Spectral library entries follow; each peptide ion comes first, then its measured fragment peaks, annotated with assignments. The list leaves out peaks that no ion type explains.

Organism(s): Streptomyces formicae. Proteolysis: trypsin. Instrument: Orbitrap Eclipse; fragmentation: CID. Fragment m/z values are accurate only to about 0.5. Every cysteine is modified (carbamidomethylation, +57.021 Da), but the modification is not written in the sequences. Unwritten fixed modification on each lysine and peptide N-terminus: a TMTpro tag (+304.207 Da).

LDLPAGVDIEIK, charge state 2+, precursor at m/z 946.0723
390.28 -> I=53 <a1>; 418.21 -> I=89 <b1>; 451.34 -> I=196 <y1>;
533.31 -> I=605 <b2>; 564.39 -> I=143 <y2>; 618.45 -> I=48 <a3>;
646.38 -> I=445 <b3>; 647.56 -> I=49 <b3 isotope>; 693.40 -> I=124 <y3>;
806.50 -> I=330 <y4>; 807.35 -> I=54 <y4 isotope>; 814.46 -> I=109 <b5>;
871.57 -> I=71 <b6>; 921.70 -> I=196 <y5>; 937.07 -> I=63 <parent-H2O^2+>;
970.51 -> I=164 <b7>; 1077.61 -> I=162 <y7>; 1085.61 -> I=304 <b8>;
1086.52 -> I=47 <b8 isotope>; 1198.71 -> I=106 <b9>; 1245.74 -> I=1000 <y9>;
1246.73 -> I=192 <y9 isotope>; 1327.74 -> I=216 <b10>; 1328.68 -> I=74 <b10 isotope>;
1358.86 -> I=516 <y10>; 1359.78 -> I=80 <y10 isotope>; 1440.79 -> I=240 <b11>;
1441.70 -> I=45 <b11 isotope>; 1473.81 -> I=164 <y11>; 1474.83 -> I=70 <y11 isotope>
Probability correct: 99%